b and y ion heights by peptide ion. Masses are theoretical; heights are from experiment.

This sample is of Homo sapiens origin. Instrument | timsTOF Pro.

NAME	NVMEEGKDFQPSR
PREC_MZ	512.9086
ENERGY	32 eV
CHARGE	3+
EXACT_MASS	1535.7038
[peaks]
* '359.20','0.55' = y3
* '487.26','0.74' = y4
* '596.78','0.81' = y10++
* '634.33','0.68' = y5
* '662.30','0.47' = y11++
* '711.84','0.53' = y12++
* '749.36','1.00' = y6
* '934.47','0.51' = y8
* '1063.52','0.42' = y9
END

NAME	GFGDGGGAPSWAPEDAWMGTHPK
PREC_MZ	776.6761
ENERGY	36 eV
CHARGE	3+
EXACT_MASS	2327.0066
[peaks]
* '377.15','0.70' = b4
* '434.17','0.58' = b5
* '464.23','0.08' = y8++
* '539.29','0.72' = y5
* '548.21','0.48' = b7
* '619.25','0.26' = b8
* '634.79','1.00' = y11++
* '670.33','0.32' = y6
* '855.39','0.37' = y15++
* '856.41','0.85' = y7
* '919.42','0.44' = y17++
* '927.45','0.46' = y8
* '947.93','0.50' = y18++
* '989.41','0.57' = b11
* '1060.45','0.76' = b12
* '1062.47','0.46' = y21++
* '1171.52','0.16' = y10
* '1268.57','0.45' = y11
END

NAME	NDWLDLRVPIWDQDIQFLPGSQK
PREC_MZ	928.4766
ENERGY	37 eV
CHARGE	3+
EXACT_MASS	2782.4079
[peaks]
* '419.22','0.80' = y4
* '509.29','0.62' = y9++
* '516.28','0.72' = y5
* '555.29','0.82' = b9++
* '629.36','0.56' = y6
* '762.39','1.00' = b12++
* '776.43','0.42' = y7
* '826.41','0.91' = b13++
* '904.49','0.59' = y8
* '1078.03','0.82' = b17++
* '1128.09','0.82' = y19++
* '1523.76','0.48' = b12
END

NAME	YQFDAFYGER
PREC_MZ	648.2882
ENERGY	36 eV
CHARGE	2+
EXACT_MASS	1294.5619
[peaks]
* '292.13','0.84' = b2
* '304.16','1.00' = y2
* '524.25','0.97' = y4
* '671.31','0.54' = y5
* '742.35','0.46' = y6
* '857.38','0.44' = y7
* '1004.45','0.70' = y8
* '1132.51','0.44' = y9
END

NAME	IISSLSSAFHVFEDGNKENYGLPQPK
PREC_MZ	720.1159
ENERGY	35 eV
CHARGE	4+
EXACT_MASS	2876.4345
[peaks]
* '244.17','0.88' = y2
* '469.28','1.00' = y4
* '639.38','0.62' = y6
* '672.85','0.55' = y12++
* '916.49','0.59' = y8
* '986.48','0.61' = y17++
* '1045.53','1.00' = y9
* '1060.02','0.72' = y18++
* '1139.05','0.71' = y20++
* '1182.57','0.75' = y21++
END

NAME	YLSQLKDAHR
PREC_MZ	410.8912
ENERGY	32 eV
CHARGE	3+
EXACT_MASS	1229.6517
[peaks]
* '383.21','0.94' = y3
* '477.76','1.00' = y8++
* '498.24','0.80' = y4
* '626.34','0.48' = y5
* '733.42','0.38' = b6
* '739.42','0.71' = y6
* '954.51','0.19' = y8
END

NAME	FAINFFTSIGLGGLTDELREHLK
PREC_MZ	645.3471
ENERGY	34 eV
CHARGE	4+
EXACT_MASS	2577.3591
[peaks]
* '398.25','0.81' = y6++
* '446.24','0.93' = b4
* '462.77','0.61' = y7++
* '570.80','0.53' = y9++
* '593.31','0.29' = b5
* '627.35','1.00' = y10++
* '655.86','0.71' = y11++
* '682.40','0.44' = y5
* '684.37','0.82' = y12++
* '740.38','0.26' = b6
* '740.91','0.59' = y13++
* '769.42','0.45' = y14++
* '795.48','0.49' = y6
* '825.96','0.57' = y15++
* '841.42','0.34' = b7
* '869.48','0.63' = y16++
* '920.00','0.42' = y17++
* '924.53','0.49' = y7
* '928.46','0.20' = b8
* '1039.55','0.34' = y8
* '1140.60','0.16' = y9
* '1367.73','0.31' = y12
END

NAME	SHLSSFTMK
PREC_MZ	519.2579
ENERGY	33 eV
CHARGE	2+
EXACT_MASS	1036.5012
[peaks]
* '338.18','1.00' = b3
* '512.25','0.43' = b5
* '526.27','0.18' = y4
* '613.30','0.70' = y5
* '659.31','0.47' = b6
* '700.33','0.36' = y6
* '760.36','0.51' = b7
* '813.42','0.48' = y7
END

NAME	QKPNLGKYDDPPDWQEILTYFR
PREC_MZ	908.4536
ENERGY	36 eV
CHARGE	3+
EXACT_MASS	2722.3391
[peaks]
* '485.25','0.61' = y3
* '580.29','0.82' = b10++
* '586.30','0.30' = y4
* '699.38','0.62' = y5
* '734.86','0.69' = b13++
* '782.89','0.79' = y12++
* '812.47','0.09' = y6
* '891.93','0.75' = b15++
* '941.51','0.31' = y7
* '1069.57','1.00' = y8
* '1072.01','0.64' = y17++
* '1159.57','0.39' = b10
* '1234.10','0.75' = y20++
END

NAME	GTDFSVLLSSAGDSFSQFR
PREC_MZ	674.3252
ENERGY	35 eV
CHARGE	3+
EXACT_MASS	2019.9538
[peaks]
* '274.10','0.96' = b3
* '450.25','0.86' = y3
* '507.74','1.00' = y9++
* '684.35','0.12' = y5
* '771.38','0.87' = y6
* '920.47','0.59' = b9
* '943.43','0.58' = y8
* '1014.46','0.23' = y9
* '1101.50','0.48' = y10
* '1188.53','0.53' = y11
END

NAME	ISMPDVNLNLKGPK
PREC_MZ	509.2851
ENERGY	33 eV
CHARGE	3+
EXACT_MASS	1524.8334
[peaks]
* '244.17','0.48' = y2
* '301.19','0.40' = y3
* '385.25','0.49' = y7++
* '429.28','0.74' = y4
* '542.37','0.56' = y5
* '597.85','0.38' = y11++
* '656.41','0.38' = y6
* '663.37','1.00' = y12++
* '690.37','0.27' = b13++
* '757.35','0.57' = b7
* '769.49','0.40' = y7
* '883.54','0.48' = y8
* '982.60','0.72' = y9
* '1097.63','0.57' = y10
END

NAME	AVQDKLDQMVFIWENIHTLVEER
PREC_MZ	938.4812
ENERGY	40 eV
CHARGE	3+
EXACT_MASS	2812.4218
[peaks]
* '304.16','0.41' = y2
* '414.20','0.53' = b4
* '433.20','0.37' = y3
* '532.27','0.61' = y4
* '542.29','0.47' = b5
* '555.80','0.43' = y9++
* '564.79','1.00' = b10++
* '620.32','0.57' = y10++
* '638.32','0.75' = b11++
* '655.38','0.47' = b6
* '694.87','0.76' = b12++
* '713.36','0.60' = y11++
* '746.40','0.58' = y6
* '769.90','0.43' = y12++
* '883.46','0.43' = y7
* '898.46','0.49' = b8
* '1022.52','0.70' = y16++
* '1029.50','0.16' = b9
* '1034.52','0.72' = b17++
* '1080.03','0.51' = y17++
* '1128.57','0.55' = b10
* '1136.58','0.53' = y18++
* '1200.62','0.39' = y19++
* '1239.63','0.44' = y10
* '1322.17','0.63' = y21++
* '1425.71','0.32' = y11
* '1685.86','0.41' = y13
END

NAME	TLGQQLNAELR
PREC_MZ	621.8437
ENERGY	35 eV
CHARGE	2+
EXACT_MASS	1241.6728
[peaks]
* '288.20','0.74' = y2
* '400.22','1.00' = b4
* '417.25','0.45' = y3
* '488.28','0.65' = y4
* '528.28','0.78' = b5
* '602.33','0.83' = y5
* '715.41','0.82' = y6
* '826.44','0.55' = b8
* '843.47','0.97' = y7
* '971.53','0.31' = y8
* '1028.55','0.89' = y9
END

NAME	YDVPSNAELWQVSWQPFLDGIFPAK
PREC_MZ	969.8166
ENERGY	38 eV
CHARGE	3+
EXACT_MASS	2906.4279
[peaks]
* '315.20','1.00' = y3
* '378.17','0.35' = b3
* '462.27','0.26' = y4
* '552.81','0.54' = y10++
* '632.38','0.26' = y6
* '709.88','0.49' = y12++
* '747.33','0.21' = b7
* '747.40','0.27' = y7
* '860.49','0.04' = y8
* '866.96','0.23' = y15++
* '876.37','0.21' = b8
* '960.00','0.25' = y16++
* '989.46','0.31' = b9
* '1104.61','0.36' = y10
* '1232.67','0.19' = y11
* '1265.64','0.56' = y22++
* '1402.66','0.08' = b12
* '1418.75','0.44' = y12
* '1489.70','0.04' = b13
END